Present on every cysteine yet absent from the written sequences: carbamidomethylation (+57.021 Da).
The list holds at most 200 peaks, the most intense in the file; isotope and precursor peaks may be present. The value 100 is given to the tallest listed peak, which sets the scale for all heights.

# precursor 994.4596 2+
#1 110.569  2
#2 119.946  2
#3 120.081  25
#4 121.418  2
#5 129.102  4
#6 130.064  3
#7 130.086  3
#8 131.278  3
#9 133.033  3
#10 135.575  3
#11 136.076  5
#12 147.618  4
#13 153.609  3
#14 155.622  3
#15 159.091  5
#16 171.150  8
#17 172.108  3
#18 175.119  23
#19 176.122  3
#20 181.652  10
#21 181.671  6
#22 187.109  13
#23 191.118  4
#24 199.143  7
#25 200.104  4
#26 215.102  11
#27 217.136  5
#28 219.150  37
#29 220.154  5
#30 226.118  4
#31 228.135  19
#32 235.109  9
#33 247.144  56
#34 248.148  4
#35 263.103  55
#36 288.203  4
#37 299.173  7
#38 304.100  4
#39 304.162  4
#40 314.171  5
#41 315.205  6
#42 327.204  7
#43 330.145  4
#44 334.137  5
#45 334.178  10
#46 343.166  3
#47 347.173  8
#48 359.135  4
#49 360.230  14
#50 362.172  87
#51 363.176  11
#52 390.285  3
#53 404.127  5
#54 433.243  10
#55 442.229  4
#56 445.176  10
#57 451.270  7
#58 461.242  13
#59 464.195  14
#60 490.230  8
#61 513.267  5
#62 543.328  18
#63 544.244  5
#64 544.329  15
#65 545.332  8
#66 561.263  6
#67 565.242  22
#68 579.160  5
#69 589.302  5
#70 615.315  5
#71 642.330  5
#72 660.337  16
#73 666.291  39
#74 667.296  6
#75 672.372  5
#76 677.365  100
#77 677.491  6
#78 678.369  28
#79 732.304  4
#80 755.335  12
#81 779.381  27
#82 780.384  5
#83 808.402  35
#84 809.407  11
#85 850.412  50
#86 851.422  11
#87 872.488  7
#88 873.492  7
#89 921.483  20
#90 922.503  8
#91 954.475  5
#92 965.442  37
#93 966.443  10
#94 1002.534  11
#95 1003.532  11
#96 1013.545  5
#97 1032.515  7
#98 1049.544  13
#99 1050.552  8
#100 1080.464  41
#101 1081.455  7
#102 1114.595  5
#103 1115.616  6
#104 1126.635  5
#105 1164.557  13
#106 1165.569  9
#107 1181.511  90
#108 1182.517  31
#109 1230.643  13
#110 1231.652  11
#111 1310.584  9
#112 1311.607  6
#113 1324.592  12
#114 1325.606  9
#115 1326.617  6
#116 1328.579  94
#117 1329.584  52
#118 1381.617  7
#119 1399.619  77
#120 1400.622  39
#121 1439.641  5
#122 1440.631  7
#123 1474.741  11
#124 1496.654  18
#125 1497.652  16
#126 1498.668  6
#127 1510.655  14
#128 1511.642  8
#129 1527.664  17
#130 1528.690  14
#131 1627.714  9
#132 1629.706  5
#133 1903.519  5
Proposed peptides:
1. FDVVQAFTDDALTTCER (prob. 99%)
Monoisotopic mass: 1986.8993 Da
Precursor mass error: +2.7 ppm
Matched intensity: 55%
Bond coverage: 15 of 16
Source protein: Conserved serine rich protein (Rv0991c, O05574)
Measured neutral mass: 1986.905 Da
Order taken from the database: F1-D2
Assigned peaks: y11 1328.579 | y10 1181.511 | b3 362.172 | y12 1399.619 | b2 263.103 | y11 13C 1329.584 | y7 850.412 | y9 1080.464 | y5 666.291 | y12 13C 1400.622 | y8 965.442 | y10 13C 1182.517 | y6 779.381 | Imm-F 120.081 | y1 175.119 | y4 565.242 | int(VQ) 228.135 | y13 1527.664 | b6 660.337 | y13-NH3 1510.655 | y3 464.195 | b4 461.242 | y13-H2O^2 755.335 | b3 13C 363.176 | y7 13C 851.422 | a4 433.243 | y8 13C 966.443 | a3 334.178 | y11-H2O 1310.584 | a2 235.109 | int(VV-CO) 171.150 | int(QAF) 347.173 | int(VVQ) 327.204 | int(VV) 199.143 | int(VQA) 299.173 | y12-H2O 1381.617 | y5 13C 667.296 | int(DVV) 314.171 | y6 13C 780.384 | b5 589.302 | b6-H2O 642.330 | y2 304.162 | int(QA) 200.104 | int(QA-CO) 172.108 | y1 13C 176.122
Likely also present: DVLGGAGWDIESLEPATVR (2+, m/z 993.00): b2 215.102 | b5 442.229 | b6 513.267 | y5 543.328 | y6 672.372 | y8 872.488

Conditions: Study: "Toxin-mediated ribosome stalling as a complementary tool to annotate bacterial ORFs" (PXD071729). The sample was sourced from Mycobacterium tuberculosis H37Rv. Peptides were generated by digestion with trypsin. The measurements were made on Orbitrap Eclipse.